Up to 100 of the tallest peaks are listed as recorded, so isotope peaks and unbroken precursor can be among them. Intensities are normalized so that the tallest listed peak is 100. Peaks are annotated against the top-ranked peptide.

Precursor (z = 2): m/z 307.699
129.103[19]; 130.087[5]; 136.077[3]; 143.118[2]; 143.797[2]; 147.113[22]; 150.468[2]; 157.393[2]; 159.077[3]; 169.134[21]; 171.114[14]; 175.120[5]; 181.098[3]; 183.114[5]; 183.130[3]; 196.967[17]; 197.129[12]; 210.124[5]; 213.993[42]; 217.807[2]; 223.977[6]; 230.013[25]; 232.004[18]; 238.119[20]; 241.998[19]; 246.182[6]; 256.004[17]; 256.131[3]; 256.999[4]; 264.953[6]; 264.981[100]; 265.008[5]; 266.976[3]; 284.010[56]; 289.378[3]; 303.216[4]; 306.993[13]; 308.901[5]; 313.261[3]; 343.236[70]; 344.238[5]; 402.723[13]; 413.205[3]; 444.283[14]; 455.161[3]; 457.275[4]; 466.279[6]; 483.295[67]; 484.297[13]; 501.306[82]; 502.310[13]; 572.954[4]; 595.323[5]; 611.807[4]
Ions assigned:
147.113: y1
246.182: y2
343.236: y3
444.283: y4
501.306: y5
171.114: b2
129.103: y1-H2O
130.087: y1-NH3
483.295: y5-H2O
143.118: a2
238.119: internal-GTP-H2O
256.131: internal-GTP
344.238: y3 iso1
484.297: y5-H2O iso1
502.310: y5 iso1
Interpretation: IGTPVK
How sure: 0.90
Other possibilities: LGTPVK [0.10]
The I/L forms fit the peaks equally well.
Modified residues: none
Calculated mass: 613.3799 Da
Intensity explained: 44%

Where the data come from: organism=Homo sapiens. Proteins were cut into peptides with trypsin. Fragmentation method: HCD.